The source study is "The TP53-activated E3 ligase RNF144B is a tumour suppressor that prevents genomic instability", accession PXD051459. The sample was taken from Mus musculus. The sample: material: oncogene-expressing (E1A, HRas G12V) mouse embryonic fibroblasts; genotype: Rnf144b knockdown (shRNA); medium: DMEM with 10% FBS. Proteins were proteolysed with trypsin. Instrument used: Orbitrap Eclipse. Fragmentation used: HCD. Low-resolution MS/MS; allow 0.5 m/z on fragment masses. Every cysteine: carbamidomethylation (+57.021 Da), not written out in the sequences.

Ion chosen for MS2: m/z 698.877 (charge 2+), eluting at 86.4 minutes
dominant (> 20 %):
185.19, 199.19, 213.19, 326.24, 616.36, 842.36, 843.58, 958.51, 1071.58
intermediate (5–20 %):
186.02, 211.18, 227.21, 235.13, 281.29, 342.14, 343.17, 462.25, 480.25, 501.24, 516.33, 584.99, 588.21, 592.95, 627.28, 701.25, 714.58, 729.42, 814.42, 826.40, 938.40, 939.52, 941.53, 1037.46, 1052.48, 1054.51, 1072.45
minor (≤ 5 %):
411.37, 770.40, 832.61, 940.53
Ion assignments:
343.17 → y3 +PLN
480.25 → y4 +H
627.28 → y5 +F
714.58 → y6 +S
958.51 → y8 +DE
1071.58 → y9 +L
592.95 → y10++ +L
213.19 → b2 +IV
326.24 → b3 +L
770.40 → b7
1054.51 → b9 +FH
462.25 → y4-H2O
826.40 → y7-NH3
941.53 → y8-NH3
185.19 → a2
411.37 → a4
1072.45 → y9 13C
Top hit: IVLLDESFHPLN
Confidence: firm, 99%
Theoretical neutral mass: 1395.7398 Da | Explained intensity: 68% | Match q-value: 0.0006 | Protein: Alpha-2-macroglobulin (A2M, Q7SIH1) | Precursor neutral mass: 1395.739 Da | Peptide ends: one end was not made by the enzyme